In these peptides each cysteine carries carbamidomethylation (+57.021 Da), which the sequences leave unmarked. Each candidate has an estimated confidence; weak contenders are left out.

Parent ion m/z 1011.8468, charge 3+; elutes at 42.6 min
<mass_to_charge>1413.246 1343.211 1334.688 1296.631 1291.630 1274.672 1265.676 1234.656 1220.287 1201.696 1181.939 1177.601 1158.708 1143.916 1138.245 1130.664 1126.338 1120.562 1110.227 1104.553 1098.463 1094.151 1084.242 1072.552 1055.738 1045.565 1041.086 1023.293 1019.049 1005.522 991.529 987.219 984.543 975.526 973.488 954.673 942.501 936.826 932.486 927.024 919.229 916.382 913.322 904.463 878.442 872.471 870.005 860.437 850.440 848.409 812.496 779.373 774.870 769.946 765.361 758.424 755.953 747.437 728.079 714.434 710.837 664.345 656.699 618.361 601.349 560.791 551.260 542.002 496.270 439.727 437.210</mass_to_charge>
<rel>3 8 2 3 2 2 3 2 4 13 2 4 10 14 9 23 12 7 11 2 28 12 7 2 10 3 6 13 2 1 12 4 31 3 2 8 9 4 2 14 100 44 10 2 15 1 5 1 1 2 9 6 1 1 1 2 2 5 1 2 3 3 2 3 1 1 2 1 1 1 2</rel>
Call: LGEHNIDVLEGNEQFINAAKIITHPNF
Estimated probability: 85%
Alternative assignments: none close
Mods: none; Chemical formula: C136H209N37O42; Calculated monoisotopic mass: 3032.5356 Da; Precursor error: -5.6 ppm; Backbone bonds with an ion: 12 of 26; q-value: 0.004; Source protein: Trypsin (P00761); Protein positions: 58-84; Protein's organism: Sus scrofa; Measured neutral mass: 3032.519 Da; Termini: one end was not made by the enzyme
Labelled peaks: 437.210 -> b4 | 439.727 -> b8++ | 496.270 -> b9++ | 551.260 -> b5 | 560.791 -> b10++ | 664.345 -> b6 | 710.837 -> b13++ | 774.870 -> b14++ | 779.373 -> b7 | 848.409 -> b15++ | 860.437 -> b8-H2O | 878.442 -> b8 | 991.529 -> b9 | 1120.562 -> b10 | 1177.601 -> b11 | 1291.630 -> b12

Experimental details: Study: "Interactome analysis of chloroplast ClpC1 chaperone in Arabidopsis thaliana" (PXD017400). Sample organism: Arabidopsis thaliana. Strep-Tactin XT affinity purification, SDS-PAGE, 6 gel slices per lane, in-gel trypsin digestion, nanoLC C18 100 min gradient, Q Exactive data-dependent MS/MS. Recorded for this sample: material: rosette leaf, StrepTactin affinity eluate. Protease used: trypsin. Instrument = Q Exactive.